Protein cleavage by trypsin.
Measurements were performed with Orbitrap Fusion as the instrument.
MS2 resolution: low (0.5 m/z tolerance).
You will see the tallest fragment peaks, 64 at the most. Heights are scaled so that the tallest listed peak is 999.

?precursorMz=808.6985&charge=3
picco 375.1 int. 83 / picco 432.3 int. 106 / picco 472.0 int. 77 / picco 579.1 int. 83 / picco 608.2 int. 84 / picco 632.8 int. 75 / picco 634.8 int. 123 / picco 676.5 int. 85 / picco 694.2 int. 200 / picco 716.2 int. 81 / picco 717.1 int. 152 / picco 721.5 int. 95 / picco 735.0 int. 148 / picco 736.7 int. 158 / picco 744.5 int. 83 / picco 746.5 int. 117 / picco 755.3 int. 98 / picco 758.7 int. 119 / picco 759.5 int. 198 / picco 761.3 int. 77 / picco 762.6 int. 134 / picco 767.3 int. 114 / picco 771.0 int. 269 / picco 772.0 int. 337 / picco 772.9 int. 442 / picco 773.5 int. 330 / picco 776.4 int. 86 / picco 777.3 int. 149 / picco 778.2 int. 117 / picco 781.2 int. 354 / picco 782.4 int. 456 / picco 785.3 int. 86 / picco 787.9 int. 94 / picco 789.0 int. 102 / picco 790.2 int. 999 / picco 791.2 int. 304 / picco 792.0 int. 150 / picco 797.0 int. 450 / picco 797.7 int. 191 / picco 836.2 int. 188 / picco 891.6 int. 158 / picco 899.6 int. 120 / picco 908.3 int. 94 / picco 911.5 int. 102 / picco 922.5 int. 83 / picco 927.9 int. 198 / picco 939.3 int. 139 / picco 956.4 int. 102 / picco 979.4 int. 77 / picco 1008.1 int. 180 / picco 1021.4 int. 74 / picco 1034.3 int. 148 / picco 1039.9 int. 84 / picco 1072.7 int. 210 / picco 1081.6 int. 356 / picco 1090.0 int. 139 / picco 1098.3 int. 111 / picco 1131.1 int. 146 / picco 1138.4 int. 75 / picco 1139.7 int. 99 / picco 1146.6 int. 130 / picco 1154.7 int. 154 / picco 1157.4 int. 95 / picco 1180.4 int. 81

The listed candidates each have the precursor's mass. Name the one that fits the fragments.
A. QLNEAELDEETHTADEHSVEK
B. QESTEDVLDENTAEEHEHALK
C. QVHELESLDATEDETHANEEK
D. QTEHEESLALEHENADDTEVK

D
Count the b and y ions that match: 3 for A, 4 for B, 5 for C and 12 for D.

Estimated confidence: firm, 99%
Ion assignments: y3+ = 375.1; b5-NH3+ = 608.2; b13++ = 767.3; y7+ = 777.3; y15++ = 836.2; y8+ or y16-H2O++ = 891.6; b19++ = 1090.0; y19++ = 1098.3; b10+ = 1138.4; b20++ or y20-H2O++ = 1139.7; y10+ = 1157.4